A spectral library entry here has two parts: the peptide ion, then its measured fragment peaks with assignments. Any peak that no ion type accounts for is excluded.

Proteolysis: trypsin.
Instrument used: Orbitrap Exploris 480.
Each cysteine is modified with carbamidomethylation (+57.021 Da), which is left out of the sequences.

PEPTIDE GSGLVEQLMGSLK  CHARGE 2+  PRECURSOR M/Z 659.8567
129.101=81(y1-H2O) 130.085=12(y1-NH3) 147.112=48(y1) 184.070=56(b3-H2O) 202.081=23(b3) 270.177=13(internal GLV)
287.171=56(a4) 297.153=14(b4-H2O) 315.165=33(b4) 347.230=12(y3) 357.173=15(internal VEQ) 386.236=16(y4-H2O)
404.247=32(y4) 535.286=43(y5) 648.371=24(y6) 776.433=24(y7) 905.472=100(y8) 1004.536=96(y9)
ID confidence: confident

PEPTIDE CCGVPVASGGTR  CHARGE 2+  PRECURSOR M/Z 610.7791
133.043=10(a1) 143.118=6(internal VA-CO) 159.077=3(internal AS) 171.113=3(internal VA) 175.119=16(y1) 240.136=3(internal VAS-H2O)
258.146=3(internal VAS) 321.067=16(b2) 378.089=47(b3) 477.162=5(b4) 548.278=4(y6) 647.351=3(y7)
744.399=100(y8) 843.467=9(y9) 900.493=18(y10)
ID confidence: confident

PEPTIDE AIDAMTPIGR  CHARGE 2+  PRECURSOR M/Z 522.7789
143.117=9(internal IG-CO) 157.133=100(a2) 158.092=5(y1-NH3) 159.076=6(internal DA-CO) 171.112=7(internal IG) 175.118=21(y1)
183.148=4(internal PI-CO) 185.128=27(b2) 187.071=4(internal DA) 201.122=9(internal ID-CO) 211.144=4(internal PI) 229.117=8(internal ID)
232.139=5(y2) 300.154=23(b3) 318.110=4(internal DAM) 343.198=3(a4) 371.192=5(b4) 425.251=7(y4-NH3)
442.276=26(y4) 543.324=23(y5) 656.359=3(y6-H2O) 674.362=25(y6) 745.398=30(y7) 842.417=6(y8-H2O)
860.425=84(y8)
ID confidence: confident